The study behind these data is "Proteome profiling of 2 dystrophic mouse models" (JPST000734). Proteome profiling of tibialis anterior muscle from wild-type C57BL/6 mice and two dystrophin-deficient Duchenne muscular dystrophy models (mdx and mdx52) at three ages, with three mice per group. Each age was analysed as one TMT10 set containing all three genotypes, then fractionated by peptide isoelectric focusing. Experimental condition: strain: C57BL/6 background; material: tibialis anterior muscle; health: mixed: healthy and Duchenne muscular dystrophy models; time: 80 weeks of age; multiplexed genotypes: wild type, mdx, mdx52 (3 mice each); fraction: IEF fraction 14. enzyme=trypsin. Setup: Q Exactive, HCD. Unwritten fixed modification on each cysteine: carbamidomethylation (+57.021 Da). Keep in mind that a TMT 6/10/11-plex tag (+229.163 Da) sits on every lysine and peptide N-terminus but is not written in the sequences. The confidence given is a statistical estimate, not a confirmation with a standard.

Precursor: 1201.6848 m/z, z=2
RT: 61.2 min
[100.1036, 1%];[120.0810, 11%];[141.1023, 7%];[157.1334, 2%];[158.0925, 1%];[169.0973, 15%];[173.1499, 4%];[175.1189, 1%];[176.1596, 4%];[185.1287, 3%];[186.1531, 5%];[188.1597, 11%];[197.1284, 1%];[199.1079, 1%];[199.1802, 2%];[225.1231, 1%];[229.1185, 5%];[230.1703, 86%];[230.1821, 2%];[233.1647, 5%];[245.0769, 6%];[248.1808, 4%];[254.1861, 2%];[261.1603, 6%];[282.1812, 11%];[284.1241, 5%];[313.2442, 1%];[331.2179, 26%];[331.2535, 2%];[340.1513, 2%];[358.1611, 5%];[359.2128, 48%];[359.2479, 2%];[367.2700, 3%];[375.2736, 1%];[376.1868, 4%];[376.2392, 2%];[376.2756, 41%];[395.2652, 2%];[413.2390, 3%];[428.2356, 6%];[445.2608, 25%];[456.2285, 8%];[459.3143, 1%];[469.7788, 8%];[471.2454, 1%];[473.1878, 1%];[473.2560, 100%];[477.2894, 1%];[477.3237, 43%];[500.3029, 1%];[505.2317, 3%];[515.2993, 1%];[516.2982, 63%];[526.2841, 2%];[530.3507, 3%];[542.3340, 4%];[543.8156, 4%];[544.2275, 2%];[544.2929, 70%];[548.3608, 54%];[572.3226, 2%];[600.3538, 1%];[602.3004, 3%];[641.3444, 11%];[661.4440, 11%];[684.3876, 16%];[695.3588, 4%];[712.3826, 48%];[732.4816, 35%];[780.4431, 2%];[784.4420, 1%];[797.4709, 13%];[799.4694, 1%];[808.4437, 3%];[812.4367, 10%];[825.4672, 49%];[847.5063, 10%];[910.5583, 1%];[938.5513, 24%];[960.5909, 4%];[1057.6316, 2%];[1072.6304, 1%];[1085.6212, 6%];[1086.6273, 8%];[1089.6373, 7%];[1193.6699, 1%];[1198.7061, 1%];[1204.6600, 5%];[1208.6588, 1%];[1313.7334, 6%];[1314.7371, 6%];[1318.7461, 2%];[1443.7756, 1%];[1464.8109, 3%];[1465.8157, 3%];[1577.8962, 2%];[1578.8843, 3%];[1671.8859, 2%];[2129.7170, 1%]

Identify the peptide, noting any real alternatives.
{"ENAPAIIFIDEIDAIATK": 0.99}

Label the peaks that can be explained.
- imm. F, 120.0810
- AP-28 internal, 141.1023
- AI-28 internal, 157.1334
- AP internal, 169.0973
- AI internal, 185.1287
- ID internal, 229.1185
- tag ion, 230.1703
- IF-28 internal, 233.1647
- DE internal, 245.0769
- IF internal, 261.1603
- PAI internal, 282.1812
- a1, 331.2179
- IDE-18 internal, 340.1513
- IDE internal, 358.1611
- b1, 359.2128
- y1-17, 359.2479
- FID internal, 376.1868
- y1, 376.2756
- PAII internal, 395.2652
- IDAI internal, 413.2390
- a2, 445.2608
- b2-17, 456.2285
- y2-18, 459.3143
- IDEI internal, 471.2454
- DEID internal, 473.1878
- b2, 473.2560
- y2, 477.3237
- FIDE internal, 505.2317
- a3, 516.2982
- b3-18, 526.2841
- y3-18, 530.3507
- PAIIF internal, 542.3340
- b3, 544.2929
- y3, 548.3608
- b4, 641.3444
- y4, 661.4440
- a5, 684.3876
- b5-17, 695.3588
- b5, 712.3826
- y5, 732.4816
- y12-18^2, 780.4431
- a6, 797.4709
- b6-17, 808.4437
- b6, 825.4672
- y6, 847.5063
- a7, 910.5583
- b7, 938.5513
- y7, 960.5909
- a8, 1057.6316
- b8, 1085.6212
- y8, 1089.6373
- b9, 1198.7061
- y9, 1204.6600
- b10, 1313.7334
- b10+i, 1314.7371
- y11, 1464.8109
- y11+i, 1465.8157
- y12, 1577.8962